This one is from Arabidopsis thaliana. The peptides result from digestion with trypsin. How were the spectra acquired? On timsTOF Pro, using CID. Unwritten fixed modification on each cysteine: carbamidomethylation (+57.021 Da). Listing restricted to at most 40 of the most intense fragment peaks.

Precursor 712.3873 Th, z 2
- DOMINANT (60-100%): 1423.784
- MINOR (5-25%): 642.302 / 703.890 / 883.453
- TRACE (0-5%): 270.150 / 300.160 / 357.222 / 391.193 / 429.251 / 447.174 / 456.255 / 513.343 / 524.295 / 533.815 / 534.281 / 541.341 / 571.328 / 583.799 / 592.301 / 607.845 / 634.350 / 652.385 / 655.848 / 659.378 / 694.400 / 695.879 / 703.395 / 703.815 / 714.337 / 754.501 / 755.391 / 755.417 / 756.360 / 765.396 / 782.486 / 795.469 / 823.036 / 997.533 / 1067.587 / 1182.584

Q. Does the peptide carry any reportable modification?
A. Nope.

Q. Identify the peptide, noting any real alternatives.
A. IKDAIQLHNTDR, probability 0.99

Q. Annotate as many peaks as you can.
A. b3 at 357.222, y3 at 391.193, a5 at 513.343, y9^2 at 534.281, b5 at 541.341, y5 at 642.302, b6-17 at 652.385, y11^2 at 655.848, precursor-18^2 at 703.395, precursor-17^2 at 703.890, y6 at 755.391, b7 at 782.486, y7 at 883.453, y9 at 1067.587, y10 at 1182.584, precursor at 1423.784

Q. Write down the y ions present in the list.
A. y3, y5, y6, y7, y9, y10 and y11.

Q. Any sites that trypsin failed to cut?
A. 1, after K2.